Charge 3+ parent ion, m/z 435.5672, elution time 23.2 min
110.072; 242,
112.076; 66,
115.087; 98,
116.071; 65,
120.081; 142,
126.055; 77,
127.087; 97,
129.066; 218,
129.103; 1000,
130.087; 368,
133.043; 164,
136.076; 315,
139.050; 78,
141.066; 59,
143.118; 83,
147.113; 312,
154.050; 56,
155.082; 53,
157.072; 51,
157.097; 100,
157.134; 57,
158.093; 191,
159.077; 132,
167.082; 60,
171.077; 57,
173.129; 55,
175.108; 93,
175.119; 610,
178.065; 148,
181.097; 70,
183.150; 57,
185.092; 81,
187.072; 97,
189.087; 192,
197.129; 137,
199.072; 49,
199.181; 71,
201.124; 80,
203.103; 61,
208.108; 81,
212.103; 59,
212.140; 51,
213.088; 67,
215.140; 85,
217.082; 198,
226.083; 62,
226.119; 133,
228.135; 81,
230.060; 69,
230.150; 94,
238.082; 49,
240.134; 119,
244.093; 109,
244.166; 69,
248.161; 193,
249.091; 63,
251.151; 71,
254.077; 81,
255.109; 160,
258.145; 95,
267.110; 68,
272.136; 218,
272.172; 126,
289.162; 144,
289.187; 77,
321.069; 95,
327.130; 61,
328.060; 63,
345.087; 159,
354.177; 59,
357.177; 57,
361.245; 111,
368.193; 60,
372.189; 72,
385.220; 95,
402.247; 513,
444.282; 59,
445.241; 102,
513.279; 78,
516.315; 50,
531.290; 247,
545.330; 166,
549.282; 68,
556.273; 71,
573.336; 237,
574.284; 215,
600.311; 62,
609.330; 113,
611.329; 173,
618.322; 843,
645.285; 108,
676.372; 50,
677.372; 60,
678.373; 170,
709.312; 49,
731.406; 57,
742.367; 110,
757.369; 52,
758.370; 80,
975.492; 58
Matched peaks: 175.12 [y1 +R]; 289.16 [y2 +N]; 402.25 [y3 +L]; 531.29 [y4 +E]; 618.32 [y5 +S]; 731.41 [y6 +I]; 203.10 [b2 +TT]; 445.24 [b4 +KN]; 574.28 [b5 +E]; 158.09 [y1-NH3]; 272.14 [y2-NH3]; 385.22 [y3-NH3]; 513.28 [y4-H2O]; 600.31 [y5-H2O]; 185.09 [b2-H2O]; 157.10 [b3-H2O++]; 556.27 [b5-H2O]; 757.37 [b7-NH3]; 175.11 [a2]; 354.18 [internal KNE-H2O]; 357.18 [internal NEI]; 372.19 [internal KNE]
Potential peptides: {"TTKNEISELNR": "firm, 99%"}
Calculated mass: 1303.6732 Da; Precursor mass error: +5.0 ppm; Explained intensity: 30%; Protein: Keratin, type II cytoskeletal 4 (Krt4, P07744); Protein positions: 359-369; Precursor neutral mass: 1303.680 Da; Residues the ladder does not order: K3-N4

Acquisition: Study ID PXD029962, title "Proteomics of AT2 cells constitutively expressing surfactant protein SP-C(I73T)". The sample comes from Mus musculus. Conditions of this sample: strain: C57BL/6J; material: isolated lung alveolar type 2 cells; genotype: Sftpc I73T knock-in with Emc3 deletion in AT2 cells (I73T/CreERT;Emc3 flox/flox). Protein digestion was performed with trypsin. Instrument used: Q Exactive HF. Fragmentation used: HCD.